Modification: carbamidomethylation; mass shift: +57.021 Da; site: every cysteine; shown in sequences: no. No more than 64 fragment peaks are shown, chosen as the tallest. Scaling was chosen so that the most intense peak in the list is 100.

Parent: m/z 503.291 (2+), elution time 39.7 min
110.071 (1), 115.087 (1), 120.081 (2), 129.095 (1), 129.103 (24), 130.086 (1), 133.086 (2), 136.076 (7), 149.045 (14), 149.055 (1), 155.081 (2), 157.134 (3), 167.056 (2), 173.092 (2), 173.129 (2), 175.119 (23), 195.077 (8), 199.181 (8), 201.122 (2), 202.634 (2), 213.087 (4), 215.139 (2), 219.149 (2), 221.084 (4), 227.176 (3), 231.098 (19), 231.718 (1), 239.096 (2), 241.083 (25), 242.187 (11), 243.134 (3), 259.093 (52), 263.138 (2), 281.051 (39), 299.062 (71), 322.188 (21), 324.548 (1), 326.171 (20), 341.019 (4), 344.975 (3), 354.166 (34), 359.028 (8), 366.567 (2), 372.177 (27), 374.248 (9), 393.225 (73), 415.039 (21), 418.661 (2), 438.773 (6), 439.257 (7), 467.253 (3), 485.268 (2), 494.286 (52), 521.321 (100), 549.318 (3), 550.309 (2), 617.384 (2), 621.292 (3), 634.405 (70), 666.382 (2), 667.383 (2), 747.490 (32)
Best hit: EEILKAFR (confidence 99%)
Mods: none
Molecular formula: C46H76N12O13
Calculated monoisotopic mass: 1004.5655 Da
Intensity explained: 68%
Bonds covered: 7 of 7
Organism: Homo sapiens
What each peak is:
120.081 immonium F
175.119 y1+
199.181 internal IL-CO
215.139 internal EI-CO
227.176 internal IL
231.098 a2+
241.083 b2-H2O+
242.187 internal LK
243.134 internal EI
259.093 b2+
322.188 y2+
354.166 b3-H2O+
372.177 b3+
374.248 y6++
393.225 y3+
438.773 y7++
467.253 b4-H2O+
494.286 p-H2O++
521.321 y4+
617.384 y5-NH3+
634.405 y5+
666.382 b6-H2O+
747.490 y6+

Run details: The biological source of the sample is Homo sapiens. Proteins were cut into peptides with trypsin. The experiment used HCD for fragmentation.